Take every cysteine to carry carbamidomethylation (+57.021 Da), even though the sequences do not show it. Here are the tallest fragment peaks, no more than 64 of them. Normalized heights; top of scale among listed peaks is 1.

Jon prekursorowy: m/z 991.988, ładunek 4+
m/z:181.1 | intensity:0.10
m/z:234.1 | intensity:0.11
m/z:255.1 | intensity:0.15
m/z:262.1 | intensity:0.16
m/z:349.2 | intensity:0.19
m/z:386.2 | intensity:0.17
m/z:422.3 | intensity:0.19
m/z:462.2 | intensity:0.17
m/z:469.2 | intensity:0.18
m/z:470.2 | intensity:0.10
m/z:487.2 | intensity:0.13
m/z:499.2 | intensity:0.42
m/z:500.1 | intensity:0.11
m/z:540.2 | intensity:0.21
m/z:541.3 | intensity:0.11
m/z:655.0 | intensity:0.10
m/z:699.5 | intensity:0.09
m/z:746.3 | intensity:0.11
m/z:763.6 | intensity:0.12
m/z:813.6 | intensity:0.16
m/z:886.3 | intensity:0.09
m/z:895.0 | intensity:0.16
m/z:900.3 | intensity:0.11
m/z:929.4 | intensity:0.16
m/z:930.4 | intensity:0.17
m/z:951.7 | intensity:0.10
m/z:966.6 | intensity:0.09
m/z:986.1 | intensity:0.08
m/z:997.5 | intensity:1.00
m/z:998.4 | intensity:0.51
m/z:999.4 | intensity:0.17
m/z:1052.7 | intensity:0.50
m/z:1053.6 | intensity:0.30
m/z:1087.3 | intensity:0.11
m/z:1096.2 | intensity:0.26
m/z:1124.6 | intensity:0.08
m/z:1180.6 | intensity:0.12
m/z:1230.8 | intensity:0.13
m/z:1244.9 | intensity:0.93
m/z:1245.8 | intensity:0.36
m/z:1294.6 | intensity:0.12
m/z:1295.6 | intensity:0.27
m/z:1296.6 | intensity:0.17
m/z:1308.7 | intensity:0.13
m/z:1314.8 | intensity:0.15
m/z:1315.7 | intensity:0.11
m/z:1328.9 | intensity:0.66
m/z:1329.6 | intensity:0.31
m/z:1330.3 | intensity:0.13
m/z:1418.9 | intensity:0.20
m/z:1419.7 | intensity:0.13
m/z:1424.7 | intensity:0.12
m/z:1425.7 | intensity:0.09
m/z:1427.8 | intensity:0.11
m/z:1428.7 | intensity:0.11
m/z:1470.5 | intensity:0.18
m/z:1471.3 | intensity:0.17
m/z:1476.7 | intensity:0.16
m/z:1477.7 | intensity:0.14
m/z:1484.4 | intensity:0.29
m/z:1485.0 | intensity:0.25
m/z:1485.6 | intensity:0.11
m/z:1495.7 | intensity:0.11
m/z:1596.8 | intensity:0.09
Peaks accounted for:
  262.1 y2 +SR
  746.3 y7
  422.3 y8²⁺ +P
  900.3 y9 +G
  997.5 y10 +P
  499.2 y10²⁺
  1308.7 y13 +PTI
  655.0 y13²⁺
  1476.7 y15 +PA
  699.5 b14²⁺
  813.6 b16²⁺ +EV
  895.0 b17²⁺ +Y
  951.7 b18²⁺ +L
  1052.7 b20²⁺ +SD
  1096.2 b21²⁺ +S
  1244.9 b24²⁺ +PAE
  1328.9 b26²⁺ +PA
  1427.8 b28²⁺ +PT
  1484.4 b29²⁺ +I
  986.1 b19-H2O²⁺
  1087.3 b21-H2O²⁺
  1418.9 b28-H2O²⁺
  998.4 y10 iso1
  1477.7 y15 iso1
Peptide: RGPTRPTPPGAPPDEVYLSDSPAEPAPTIPGPPSQGDSR selected as M+1 [less likely, 30%]
Precursor neutral mass: 3963.923 Da (M+1 peak)

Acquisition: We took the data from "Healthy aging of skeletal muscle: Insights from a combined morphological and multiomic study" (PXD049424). Species: Homo sapiens. Sample conditions: material: skeletal muscle biopsy; clinical group: healthy (no neuromuscular disorder); extract: whole tissue protein lysate, tryptic digest. The protease used was trypsin. Which instrument and fragmentation? Orbitrap Fusion Lumos and HCD. The fragment scans are low resolution (about ±0.5 m/z).